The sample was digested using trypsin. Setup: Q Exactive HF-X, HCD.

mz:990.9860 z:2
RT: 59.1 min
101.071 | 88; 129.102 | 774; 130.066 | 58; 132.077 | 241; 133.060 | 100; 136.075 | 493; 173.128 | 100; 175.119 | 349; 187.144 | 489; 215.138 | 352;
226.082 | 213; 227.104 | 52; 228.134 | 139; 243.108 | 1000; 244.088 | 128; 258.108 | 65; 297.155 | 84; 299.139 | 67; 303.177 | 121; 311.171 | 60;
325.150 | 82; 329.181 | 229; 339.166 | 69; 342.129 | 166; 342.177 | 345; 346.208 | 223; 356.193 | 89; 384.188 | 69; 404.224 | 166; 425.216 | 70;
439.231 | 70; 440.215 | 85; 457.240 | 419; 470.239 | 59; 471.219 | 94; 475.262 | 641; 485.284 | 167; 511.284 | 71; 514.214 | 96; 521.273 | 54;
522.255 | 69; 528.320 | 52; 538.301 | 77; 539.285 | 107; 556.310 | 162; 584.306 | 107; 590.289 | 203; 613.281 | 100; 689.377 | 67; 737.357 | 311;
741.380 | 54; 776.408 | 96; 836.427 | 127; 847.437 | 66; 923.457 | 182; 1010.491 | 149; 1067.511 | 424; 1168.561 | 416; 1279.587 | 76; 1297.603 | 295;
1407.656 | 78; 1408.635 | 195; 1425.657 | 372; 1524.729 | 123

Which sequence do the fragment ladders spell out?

The precursor ion at m/z 990.9860 carries charge 2+, so its neutral mass is 1979.957 Da.

y-ion ladder, read starting at the C-terminus, from H2O plus a proton (19.018):
y1 175.119: +156.101 = R
y2 303.177: +128.058 = Q
y3 404.224: +101.047 = T
y4 475.262: +71.038 = A
y5 590.289: +115.027 = D
y6 737.357: +147.068 = F
y7 836.427: +99.070 = V
y8 923.457: +87.030 = S
y9 1010.491: +87.034 = S
y10 1067.511: +57.020 = G
y11 1168.561: +101.050 = T
y12 1297.603: +129.042 = E
y13 1425.657: +128.054 = Q
y14 1524.729: +99.072 = V
From the last y ion to the intact peptide (MH+): 456.24 = an unresolved gap

b series (read from the N-terminus; start 1.007, a proton):
b2 215.138: +214.131 = a mass that would fit L/I + T
b3 329.181: +114.043 = N
b4 457.240: +128.059 = Q
b5 556.310: +99.070 = V

Putting the steps together: {214.131}NQVQETGSSVFDATQR. This is not a full sequence.

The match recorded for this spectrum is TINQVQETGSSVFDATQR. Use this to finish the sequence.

TI weighs 214.132, for the gap of 214.131.
The peptide's calculated mass is 1979.955 Da.

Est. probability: 99%
Annotated peaks: y1 +R 175.119, y2 +Q 303.177, y3 +T 404.224, y4 +A 475.262, y5 +D 590.289, y6 +F 737.357, y7 +V 836.427, y8 +S 923.457, y9 +S 1010.491, y10 +G 1067.511, y11 +T 1168.561, y12 +E 1297.603, y13 +Q 1425.657, y14 +V 1524.729, b2 +TI 215.138, b3 +N 329.181, b4 +Q 457.240, b5 +V 556.310, y12-H2O 1279.587, y13-H2O 1407.656, y13-NH3 1408.635, b3-H2O 311.171, b4-H2O 439.231, b4-NH3 440.215, b5-H2O 538.301, b5-NH3 539.285, a2 187.144, internal-IN 228.134, internal-NQ 243.108, internal-QE 258.108, internal-NQV 342.177, internal-INQ 356.193, internal-NQVQ 470.239, Imm-Q 101.071